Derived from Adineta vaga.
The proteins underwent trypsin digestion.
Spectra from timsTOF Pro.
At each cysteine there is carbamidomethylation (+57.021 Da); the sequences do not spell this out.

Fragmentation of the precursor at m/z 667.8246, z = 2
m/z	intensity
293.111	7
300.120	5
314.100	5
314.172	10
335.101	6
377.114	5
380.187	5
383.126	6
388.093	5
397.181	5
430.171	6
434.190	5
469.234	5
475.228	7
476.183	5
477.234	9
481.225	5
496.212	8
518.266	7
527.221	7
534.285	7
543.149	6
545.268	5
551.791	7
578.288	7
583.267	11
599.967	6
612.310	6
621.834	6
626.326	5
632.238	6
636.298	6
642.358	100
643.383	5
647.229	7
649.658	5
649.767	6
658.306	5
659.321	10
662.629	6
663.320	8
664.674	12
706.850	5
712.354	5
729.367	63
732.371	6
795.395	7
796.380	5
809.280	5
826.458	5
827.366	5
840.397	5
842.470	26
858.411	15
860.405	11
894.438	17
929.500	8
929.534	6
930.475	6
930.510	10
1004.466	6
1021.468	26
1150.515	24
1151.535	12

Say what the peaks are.
518.27 y4, 729.37 y6, 858.41 y7, 1021.47 y8, 1150.52 y9, 314.17 b3, 477.23 b4, 840.40 y7-H2O, 397.18 internal PNGQ

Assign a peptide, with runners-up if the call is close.
AIEYEPNGQWK [99%]

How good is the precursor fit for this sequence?
By calculation the m/z is 667.8224, which means an error of +3.3 ppm.

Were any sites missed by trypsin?
There are none.

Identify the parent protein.
Uncharacterized protein (EDS130_LOCUS21938, A0A814RYT7, Adineta ricciae), residues 1014 to 1024; it is shared, with other genes numbering 9.